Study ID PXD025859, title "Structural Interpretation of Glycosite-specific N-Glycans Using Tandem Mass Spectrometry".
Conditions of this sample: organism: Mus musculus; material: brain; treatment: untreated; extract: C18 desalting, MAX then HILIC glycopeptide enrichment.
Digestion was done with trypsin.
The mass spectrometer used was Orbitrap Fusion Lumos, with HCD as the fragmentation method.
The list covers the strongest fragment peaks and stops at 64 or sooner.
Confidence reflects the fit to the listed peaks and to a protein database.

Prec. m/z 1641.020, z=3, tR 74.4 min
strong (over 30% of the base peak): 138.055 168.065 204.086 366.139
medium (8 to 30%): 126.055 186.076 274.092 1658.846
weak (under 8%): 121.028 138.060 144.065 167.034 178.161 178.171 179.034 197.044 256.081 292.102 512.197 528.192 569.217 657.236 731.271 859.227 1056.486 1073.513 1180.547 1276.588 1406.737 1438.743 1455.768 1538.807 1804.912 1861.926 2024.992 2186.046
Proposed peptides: no reliable match
Measured neutral mass: 4920.038 Da